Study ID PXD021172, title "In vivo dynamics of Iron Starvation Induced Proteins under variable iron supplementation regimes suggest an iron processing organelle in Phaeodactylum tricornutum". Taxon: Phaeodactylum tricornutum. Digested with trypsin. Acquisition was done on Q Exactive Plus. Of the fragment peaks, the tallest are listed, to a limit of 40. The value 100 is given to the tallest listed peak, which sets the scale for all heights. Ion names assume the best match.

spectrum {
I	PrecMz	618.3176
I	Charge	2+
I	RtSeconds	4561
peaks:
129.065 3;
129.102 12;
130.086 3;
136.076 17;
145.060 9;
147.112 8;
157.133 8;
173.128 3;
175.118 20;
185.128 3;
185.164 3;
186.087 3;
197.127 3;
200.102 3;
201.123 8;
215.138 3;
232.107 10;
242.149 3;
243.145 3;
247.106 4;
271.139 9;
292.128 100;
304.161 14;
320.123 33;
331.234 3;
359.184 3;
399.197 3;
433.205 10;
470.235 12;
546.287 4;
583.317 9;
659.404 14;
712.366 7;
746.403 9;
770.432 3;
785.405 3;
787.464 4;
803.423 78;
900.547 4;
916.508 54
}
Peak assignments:
175.118: y_1 +R
304.161: y_2 +E
546.287: y_4 +LE
746.403: y_6 +SL
916.508: y_8 +LG
320.123: b_2 +(cam)-DF
433.205: b_3 +L
803.423: b_7
145.060: a_1
292.128: a_2
173.128: int SL-CO
201.123: int SL
Candidate: (cam)-DFLGSLLEER (about even, 55%); D(cam)FLGSLLEER (less likely, 20%)
Neutral mass: 1234.621 Da